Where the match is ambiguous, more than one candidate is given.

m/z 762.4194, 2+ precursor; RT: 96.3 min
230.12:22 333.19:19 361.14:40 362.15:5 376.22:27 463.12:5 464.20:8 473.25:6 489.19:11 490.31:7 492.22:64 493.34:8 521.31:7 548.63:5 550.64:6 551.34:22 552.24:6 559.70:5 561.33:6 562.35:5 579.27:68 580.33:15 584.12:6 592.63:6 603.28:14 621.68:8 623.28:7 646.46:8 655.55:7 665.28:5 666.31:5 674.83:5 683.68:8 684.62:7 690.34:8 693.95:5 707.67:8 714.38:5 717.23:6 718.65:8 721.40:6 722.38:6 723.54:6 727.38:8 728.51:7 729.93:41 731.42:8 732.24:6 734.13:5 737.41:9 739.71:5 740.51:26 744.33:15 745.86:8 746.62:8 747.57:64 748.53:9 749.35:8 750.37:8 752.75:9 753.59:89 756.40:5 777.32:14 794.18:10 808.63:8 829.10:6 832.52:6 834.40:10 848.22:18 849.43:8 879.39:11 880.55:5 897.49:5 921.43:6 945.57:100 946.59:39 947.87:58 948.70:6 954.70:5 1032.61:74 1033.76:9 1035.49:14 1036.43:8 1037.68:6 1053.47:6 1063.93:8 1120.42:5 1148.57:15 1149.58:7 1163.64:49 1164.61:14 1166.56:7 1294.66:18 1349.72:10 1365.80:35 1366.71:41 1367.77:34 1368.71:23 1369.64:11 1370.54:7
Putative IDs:
1. [TMT6plex]-MMSPTGSNLK[TMT6plex], probability 0.99
PTMs: a TMT 6/10/11-plex tag on the N-terminus and a TMT 6/10/11-plex tag on K10 | Chemical formula: C59[13C]8H116N14[15N]2O19S2 | Theoretical neutral mass: 1522.8253 Da | Precursor mass error: -0.7 ppm | Share of listed intensity explained: 53% | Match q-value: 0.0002 | Protein's organism: Homo sapiens | Observed mass: 1522.824 Da
Annotation:
333.19,a1
361.14,b1
362.15,b1 13C
376.22,y1
473.25,y7²⁺
492.22,b2
493.34,b2 13C
551.34,a3
561.33,b3-H2O
579.27,b3
580.33,b3 13C
603.28,y3
690.34,y4
747.57,y5
748.53,y5 13C
753.59,p-H2O²⁺
777.32,b5
834.40,b6
921.43,b7
945.57,y7
946.59,y7 13C
1032.61,y8
1033.76,y8 13C
1035.49,b8
1036.43,b8 13C
1148.57,b9
1149.58,b9 13C
1163.64,y9
1164.61,y9 13C

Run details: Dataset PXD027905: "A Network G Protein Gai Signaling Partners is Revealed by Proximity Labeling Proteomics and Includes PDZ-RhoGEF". The biological source of the sample is Homo sapiens. The peptides come from proteins digested with trypsin. Which instrument and fragmentation? Orbitrap Fusion and CID. Fragment tolerance: 0.5 m/z.